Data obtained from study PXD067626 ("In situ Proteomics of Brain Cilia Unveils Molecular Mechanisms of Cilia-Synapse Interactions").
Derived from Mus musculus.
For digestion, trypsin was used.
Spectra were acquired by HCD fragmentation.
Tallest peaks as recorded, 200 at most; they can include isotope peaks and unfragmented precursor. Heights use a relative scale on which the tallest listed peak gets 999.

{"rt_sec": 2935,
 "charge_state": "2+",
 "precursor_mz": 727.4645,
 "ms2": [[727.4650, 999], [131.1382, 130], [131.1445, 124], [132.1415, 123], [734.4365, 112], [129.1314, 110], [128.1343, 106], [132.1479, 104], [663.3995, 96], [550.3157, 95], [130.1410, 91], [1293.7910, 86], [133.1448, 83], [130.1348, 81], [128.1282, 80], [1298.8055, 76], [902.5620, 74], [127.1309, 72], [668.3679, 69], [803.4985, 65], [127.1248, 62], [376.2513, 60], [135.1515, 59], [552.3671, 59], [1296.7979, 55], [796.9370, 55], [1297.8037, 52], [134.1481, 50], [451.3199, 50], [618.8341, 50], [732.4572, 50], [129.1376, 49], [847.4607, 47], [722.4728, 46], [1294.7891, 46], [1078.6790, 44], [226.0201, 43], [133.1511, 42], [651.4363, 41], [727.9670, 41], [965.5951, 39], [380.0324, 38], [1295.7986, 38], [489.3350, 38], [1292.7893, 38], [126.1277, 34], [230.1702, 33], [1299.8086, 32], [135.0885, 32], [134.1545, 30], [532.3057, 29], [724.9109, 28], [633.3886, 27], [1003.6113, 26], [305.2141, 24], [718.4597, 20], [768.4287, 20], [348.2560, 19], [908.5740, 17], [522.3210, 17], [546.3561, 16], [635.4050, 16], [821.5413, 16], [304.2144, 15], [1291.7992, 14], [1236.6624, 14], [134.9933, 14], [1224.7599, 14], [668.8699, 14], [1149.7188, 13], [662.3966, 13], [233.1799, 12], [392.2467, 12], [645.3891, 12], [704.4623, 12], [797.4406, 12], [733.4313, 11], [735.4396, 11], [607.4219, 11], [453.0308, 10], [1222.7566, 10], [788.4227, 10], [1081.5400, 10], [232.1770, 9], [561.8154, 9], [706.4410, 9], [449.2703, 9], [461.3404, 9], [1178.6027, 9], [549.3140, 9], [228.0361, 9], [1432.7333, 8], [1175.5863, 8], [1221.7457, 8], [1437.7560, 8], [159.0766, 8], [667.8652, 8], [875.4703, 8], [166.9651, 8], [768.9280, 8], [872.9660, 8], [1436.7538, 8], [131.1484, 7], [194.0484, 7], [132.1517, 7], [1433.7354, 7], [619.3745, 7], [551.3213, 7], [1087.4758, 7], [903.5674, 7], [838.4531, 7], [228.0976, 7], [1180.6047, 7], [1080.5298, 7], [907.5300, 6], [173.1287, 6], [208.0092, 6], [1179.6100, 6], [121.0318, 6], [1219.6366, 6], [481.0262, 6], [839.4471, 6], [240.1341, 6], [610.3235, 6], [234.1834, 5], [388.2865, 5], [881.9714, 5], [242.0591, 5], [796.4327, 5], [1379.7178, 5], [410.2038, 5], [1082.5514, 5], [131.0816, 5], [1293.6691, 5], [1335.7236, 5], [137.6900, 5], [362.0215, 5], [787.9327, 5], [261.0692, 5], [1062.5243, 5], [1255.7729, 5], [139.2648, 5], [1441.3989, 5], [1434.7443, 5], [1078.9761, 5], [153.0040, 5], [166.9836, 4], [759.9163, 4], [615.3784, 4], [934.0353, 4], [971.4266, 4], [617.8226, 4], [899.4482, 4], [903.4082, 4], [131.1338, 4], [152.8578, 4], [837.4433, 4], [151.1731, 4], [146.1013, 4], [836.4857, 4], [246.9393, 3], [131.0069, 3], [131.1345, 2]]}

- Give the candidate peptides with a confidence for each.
  1) [TMTpro]-ALGSVAVTK[TMTpro] [0.99]

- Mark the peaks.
  126.13 (tag reporter), 127.12 (tag reporter), 127.13 (tag reporter), 128.13 (tag reporter), 128.13 (tag reporter), 129.13 (tag reporter), 129.14 (tag reporter), 130.13 (tag reporter), 130.14 (tag reporter), 131.13 (tag reporter), 131.13 (tag reporter), 131.14 (tag reporter), 131.14 (tag reporter), 131.15 (tag reporter), 132.14 (tag reporter), 132.15 (tag reporter), 132.15 (tag reporter), 133.14 (tag reporter), 133.15 (tag reporter), 134.15 (tag reporter), 134.15 (tag reporter), 135.15 (tag reporter), 305.21 (cleaved tag), 348.26 (a1), 376.25 (b1), 451.32 (y1), 461.34 (a2), 489.34 (b2), 546.36 (b3), 552.37 (y2), 615.38 (b4-H2O), 633.39 (b4), 651.44 (y3), 704.46 (y4-H2O), 718.46 (parent-H2O^2), 722.47 (y4), 727.47 (parent^2), 727.97 (parent^2 iso1), 732.46 (b5), 803.50 (b6), 821.54 (y5), 902.56 (b7), 903.57 (b7 iso1), 908.57 (y6), 965.60 (y7), 1003.61 (b8), 1078.68 (y8)

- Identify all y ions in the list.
  y1, y2, y3, y4, y5, y6, y7 and y8.

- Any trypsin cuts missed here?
  Zero missed sites.

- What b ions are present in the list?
  b1, b2, b3, b4, b5, b6, b7 and b8.

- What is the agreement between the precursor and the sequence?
  Against the calculated m/z of 727.4653, the error is -1.1 ppm.